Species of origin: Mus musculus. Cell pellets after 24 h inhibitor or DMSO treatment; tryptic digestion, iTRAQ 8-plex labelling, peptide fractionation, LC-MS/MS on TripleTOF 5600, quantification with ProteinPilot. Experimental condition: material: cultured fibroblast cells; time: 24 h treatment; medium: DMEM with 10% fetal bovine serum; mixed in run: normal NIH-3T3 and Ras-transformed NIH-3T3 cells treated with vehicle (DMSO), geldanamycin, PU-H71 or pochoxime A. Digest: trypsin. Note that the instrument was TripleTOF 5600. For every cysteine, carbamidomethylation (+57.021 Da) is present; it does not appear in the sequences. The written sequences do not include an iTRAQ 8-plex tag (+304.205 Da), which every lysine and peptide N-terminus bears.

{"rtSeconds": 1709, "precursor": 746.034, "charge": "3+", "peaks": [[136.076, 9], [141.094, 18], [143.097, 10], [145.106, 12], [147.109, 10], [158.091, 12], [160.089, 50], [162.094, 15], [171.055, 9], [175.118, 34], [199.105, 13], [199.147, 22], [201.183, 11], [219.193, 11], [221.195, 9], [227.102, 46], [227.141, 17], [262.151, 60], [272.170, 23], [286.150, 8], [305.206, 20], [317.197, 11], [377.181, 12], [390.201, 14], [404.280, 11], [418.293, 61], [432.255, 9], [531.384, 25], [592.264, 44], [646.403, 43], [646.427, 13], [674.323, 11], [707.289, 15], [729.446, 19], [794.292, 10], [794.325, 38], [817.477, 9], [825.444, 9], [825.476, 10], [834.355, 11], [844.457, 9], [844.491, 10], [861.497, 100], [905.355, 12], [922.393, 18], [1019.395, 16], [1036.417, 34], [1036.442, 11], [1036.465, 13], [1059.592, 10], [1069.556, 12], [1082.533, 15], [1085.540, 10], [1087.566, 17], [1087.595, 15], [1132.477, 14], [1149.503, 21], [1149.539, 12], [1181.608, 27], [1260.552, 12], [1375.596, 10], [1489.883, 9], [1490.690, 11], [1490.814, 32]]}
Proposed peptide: LLDTNPEINQSDSQDSR, 0.99
Calculated monoisotopic mass: 2235.0922 Da | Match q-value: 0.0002 | Protein: E3 ubiquitin-protein ligase TRIP12 (Trip12, G5E870) | Protein's organism: Mus musculus | Order not fixed by the main ion series: T4-N5, P6-E7, S13-Q14
Annotation: 158.09 y1-NH3, 175.12 y1, 199.11 PE-CO internal, 227.10 PE internal, 262.15 y2, 377.18 y3, 418.29 b1, 531.38 b2, 592.26 y5, 646.40 b3, 707.29 y6, 729.45 b4-H2O, 794.33 y7, 844.46 b5-NH3, 861.50 b5, 905.36 y8-NH3, 922.39 y8, 1019.40 y9-NH3, 1036.42 y9, 1059.59 a7, 1069.56 b7-H2O, 1087.60 b7, 1132.48 y10-NH3, 1149.50 y10, 1260.55 y11-H2O, 1375.60 y12